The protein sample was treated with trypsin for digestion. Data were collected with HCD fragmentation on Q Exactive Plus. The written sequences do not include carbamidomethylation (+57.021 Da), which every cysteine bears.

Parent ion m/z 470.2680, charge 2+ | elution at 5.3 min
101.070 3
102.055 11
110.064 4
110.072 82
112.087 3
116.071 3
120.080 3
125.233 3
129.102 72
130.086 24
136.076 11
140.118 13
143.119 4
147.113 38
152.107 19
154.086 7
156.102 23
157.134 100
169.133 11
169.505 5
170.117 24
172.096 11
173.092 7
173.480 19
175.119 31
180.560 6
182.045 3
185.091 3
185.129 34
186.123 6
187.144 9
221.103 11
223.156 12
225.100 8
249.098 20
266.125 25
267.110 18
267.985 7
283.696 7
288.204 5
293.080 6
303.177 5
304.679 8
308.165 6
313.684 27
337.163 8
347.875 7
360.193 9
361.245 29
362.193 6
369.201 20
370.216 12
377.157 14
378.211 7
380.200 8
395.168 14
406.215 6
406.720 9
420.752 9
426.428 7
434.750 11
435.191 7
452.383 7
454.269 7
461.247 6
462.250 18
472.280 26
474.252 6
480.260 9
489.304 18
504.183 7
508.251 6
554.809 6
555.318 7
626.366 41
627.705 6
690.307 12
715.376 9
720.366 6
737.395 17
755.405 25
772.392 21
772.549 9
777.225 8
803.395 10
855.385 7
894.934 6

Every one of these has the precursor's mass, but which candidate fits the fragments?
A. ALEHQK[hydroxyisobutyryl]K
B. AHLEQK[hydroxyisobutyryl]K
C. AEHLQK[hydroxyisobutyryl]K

A - ALEHQK[hydroxyisobutyryl]K. In terms of matched b and y ions, the counts are 9 for A, 4 for B and 4 for C.

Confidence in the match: highly likely, 90%
Annotated peaks:
Q immonium	101.07
E immonium	102.06
H immonium	110.07
y1-H2O	129.10
y1-NH3	130.09
y1	147.11
a2	157.13
b2	185.13
internal-EH-H2O	249.10
internal-HQ	266.13
internal-EH	267.11
y4++	313.68
y2	361.25
y5-H2O++	369.20
internal-EHQ-H2O	377.16
y5++	378.21
internal-EHQ	395.17
y6++	434.75
y3-NH3	472.28
internal-HQK[hydroxyisobutyryl]	480.26
y3	489.30
internal-LEHQ	508.25
y4	626.37
y5-H2O	737.40
y5	755.41